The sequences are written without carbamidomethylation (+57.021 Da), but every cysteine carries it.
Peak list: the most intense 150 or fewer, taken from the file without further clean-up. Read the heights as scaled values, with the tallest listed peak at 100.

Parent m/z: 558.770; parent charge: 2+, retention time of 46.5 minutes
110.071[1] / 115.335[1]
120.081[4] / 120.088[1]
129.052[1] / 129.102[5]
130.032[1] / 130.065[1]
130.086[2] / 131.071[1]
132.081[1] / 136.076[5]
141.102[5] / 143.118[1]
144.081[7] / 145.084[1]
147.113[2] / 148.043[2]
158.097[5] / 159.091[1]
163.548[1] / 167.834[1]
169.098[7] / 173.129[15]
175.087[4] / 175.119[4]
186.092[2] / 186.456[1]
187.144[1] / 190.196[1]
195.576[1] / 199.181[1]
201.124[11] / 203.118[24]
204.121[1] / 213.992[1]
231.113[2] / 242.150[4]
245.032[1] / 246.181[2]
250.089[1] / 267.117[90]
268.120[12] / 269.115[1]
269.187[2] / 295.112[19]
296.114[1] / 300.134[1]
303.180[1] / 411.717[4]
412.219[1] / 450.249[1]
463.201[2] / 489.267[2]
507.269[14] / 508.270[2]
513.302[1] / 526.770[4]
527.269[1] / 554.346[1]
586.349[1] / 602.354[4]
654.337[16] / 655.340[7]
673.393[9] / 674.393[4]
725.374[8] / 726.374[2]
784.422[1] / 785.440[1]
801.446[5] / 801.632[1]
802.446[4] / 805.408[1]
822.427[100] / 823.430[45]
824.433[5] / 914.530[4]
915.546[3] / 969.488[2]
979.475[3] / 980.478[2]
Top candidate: M(ox)FPAFGFGAR [near certain, 99%]
Modifications: oxidation on M1; Formula: C53H73N13O12S; Monoisotopic mass: 1115.5222 Da; Intensity explained: 70%; From protein: Copine-4 (CPNE4, Q96A23); Protein positions: 357-366; Organism: Homo sapiens
Ion assignments: 120.081 = imm(F), 141.102 = internal-PA-CO, 169.098 = internal-PA, 175.119 = y(1), 231.113 = b(2)-CH4SO, 267.117 = a(2), 268.120 = a(2) M+1, 295.112 = b(2), 296.114 = b(2) M+1, 303.180 = y(3), 411.717 = y(8)²⁺, 412.219 = y(8)²⁺ M+1, 450.249 = y(4), 463.201 = b(4), 507.269 = y(5), 508.270 = y(5) M+1, 526.770 = prec-CH4SO²⁺, 527.269 = prec-CH4SO²⁺ M+1, 654.337 = y(6), 655.340 = y(6) M+1, 725.374 = y(7), 726.374 = y(7) M+1, 805.408 = y(8)-NH3, 822.427 = y(8), 823.430 = y(8) M+1, 824.433 = y(8) M+2, 969.488 = y(9)

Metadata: Sample source (organism): Homo sapiens. The enzyme used for digestion was trypsin. Acquired with HCD fragmentation.